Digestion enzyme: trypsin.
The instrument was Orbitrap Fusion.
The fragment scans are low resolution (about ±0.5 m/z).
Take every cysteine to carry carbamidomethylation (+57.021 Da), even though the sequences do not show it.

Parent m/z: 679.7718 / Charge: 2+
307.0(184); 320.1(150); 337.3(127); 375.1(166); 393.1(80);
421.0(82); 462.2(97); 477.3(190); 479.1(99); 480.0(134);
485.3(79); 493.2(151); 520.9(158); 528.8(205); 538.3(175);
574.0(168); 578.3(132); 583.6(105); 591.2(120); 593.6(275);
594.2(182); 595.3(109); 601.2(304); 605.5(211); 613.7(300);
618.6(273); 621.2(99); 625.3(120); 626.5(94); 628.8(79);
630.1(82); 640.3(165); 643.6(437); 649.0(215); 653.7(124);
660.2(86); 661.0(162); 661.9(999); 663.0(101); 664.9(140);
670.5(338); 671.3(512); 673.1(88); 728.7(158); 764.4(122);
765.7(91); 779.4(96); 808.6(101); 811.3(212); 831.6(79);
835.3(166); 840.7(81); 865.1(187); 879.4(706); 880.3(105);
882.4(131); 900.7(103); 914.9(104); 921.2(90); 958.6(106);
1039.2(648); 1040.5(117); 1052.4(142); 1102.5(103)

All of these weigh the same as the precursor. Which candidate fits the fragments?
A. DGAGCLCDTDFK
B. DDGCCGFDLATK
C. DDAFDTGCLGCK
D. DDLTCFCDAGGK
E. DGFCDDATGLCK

DGFCDDATGLCK (E). Series b and y, matched ions: 4 for A, 2 for B, 6 for C, 1 for D and 13 for E.

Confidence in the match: 99%
Fragment ions: 307.0 [y2] | 320.1 [b3] | 462.2 [b4-H2O] | 477.3 [y4] | 480.0 [b4] | 578.3 [y5] | 670.5 [precursor-H2O²⁺] | 764.4 [y7] | 879.4 [y8] | 880.3 [y8 M+1] | 882.4 [b8] | 921.2 [b9-H2O] | 1039.2 [y9] | 1052.4 [b10]